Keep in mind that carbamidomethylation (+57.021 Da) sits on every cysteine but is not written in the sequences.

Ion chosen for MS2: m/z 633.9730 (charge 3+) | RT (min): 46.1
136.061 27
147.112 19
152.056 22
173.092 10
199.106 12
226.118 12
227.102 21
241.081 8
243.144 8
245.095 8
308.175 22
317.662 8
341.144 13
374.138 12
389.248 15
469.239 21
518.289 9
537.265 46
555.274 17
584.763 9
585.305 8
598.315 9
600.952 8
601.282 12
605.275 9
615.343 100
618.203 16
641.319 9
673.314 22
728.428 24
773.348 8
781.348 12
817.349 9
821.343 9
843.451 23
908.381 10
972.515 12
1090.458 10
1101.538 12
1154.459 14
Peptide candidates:
1) EAKPEPM(+15.99)EEDLPENKK	firm, 99%
Modified residues: oxidation on M7
Molecular formula: C80H130N20O31S
Calculated mass: 1898.8932 Da
Precursor mass error: +2.1 ppm
Matched intensity: 74%
Bond coverage: 8 of 15
Protein match: Stress-induced-phosphoprotein 1 (Stip1, O35814)
Taxon: Rattus norvegicus
Neutral mass: 1898.897 Da
Order not fixed by the main ion series: E1-E5, P6-M7, N14-K15
Identified fragments:
136.061 27 none
147.112 19 y1
152.056 22 none
173.092 10 a2
199.106 12 internal-PE-CO
226.118 12 none
227.102 21 internal-PE
241.081 8 none
243.144 8 internal-NK
245.095 8 internal-PM(+15.99)
308.175 22 y5++
317.662 8 b6-H2O++
341.144 13 internal-PEN
374.138 12 internal-EPM(+15.99)
389.248 15 y3
469.239 21 internal-PENK
518.289 9 y4
537.265 46 b5-H2O
555.274 17 b5
584.763 9 none
585.305 8 none
598.315 9 y5-NH3
600.952 8 none
601.282 12 none
605.275 9 none
615.343 100 y5
618.203 16 internal-PM(+15.99)EED
641.319 9 y11-CH4SO++
673.314 22 y11++
728.428 24 y6
773.348 8 none
781.348 12 b7-H2O
817.349 9 none
821.343 9 none
843.451 23 y7
908.381 10 none
972.515 12 none
1090.458 10 none
1101.538 12 y9
1154.459 14 b10-H2O

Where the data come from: Species listed for the study: Macaca mulatta and Rattus norvegicus. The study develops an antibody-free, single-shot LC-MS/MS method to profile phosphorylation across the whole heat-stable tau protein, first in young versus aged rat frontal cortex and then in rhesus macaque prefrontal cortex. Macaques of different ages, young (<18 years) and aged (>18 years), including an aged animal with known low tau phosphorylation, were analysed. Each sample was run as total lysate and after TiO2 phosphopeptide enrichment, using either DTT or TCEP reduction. Proteolytic enzyme: trypsin. Mass spectrometer: Q Exactive.